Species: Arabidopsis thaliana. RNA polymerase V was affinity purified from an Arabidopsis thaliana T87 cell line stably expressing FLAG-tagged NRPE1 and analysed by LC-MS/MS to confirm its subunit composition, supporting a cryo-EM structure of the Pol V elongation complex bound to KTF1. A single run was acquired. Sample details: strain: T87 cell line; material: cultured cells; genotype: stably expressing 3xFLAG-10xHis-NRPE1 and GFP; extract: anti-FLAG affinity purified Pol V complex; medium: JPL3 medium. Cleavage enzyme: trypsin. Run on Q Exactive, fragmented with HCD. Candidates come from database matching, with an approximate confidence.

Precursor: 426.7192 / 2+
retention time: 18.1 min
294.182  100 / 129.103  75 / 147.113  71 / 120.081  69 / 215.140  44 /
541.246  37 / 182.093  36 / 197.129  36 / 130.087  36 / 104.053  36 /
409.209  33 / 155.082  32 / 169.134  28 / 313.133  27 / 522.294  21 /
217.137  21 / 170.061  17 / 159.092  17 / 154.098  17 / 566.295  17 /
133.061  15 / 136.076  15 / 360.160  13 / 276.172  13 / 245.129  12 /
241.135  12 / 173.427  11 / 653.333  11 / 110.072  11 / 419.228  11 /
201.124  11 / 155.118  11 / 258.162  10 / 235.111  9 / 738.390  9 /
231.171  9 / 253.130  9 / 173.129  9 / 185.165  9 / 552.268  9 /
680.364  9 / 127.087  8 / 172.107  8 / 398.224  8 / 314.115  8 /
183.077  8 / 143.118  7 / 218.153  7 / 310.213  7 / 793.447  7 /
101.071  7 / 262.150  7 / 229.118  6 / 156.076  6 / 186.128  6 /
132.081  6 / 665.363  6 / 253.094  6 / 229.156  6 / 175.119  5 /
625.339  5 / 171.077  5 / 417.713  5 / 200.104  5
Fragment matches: {"y1 +K": 147.113, "y2 +F": 294.182, "y3 +D": 409.209, "y4 +I": 522.294, "y5 +M": 653.333, "b2 +QA": 200.104, "y1-18": 129.103, "y1-17": 130.087, "y2-18": 276.172, "b2-18": 182.093, "b2-17": 183.077, "b3-18": 313.133, "b3-17": 314.115, "b5-18": 541.246, "a1": 101.071, "a2": 172.107, "parent-18(2+)": 417.713, "int(ID-28)": 201.124, "int(ID)": 229.118, "int(MID)": 360.160, "immonium M": 104.053, "immonium F": 120.081}
Rank 1: QAMIDFK (95%)
Modified residues: none
Calculated monoisotopic mass: 851.4211 Da
Error: +3.2 ppm
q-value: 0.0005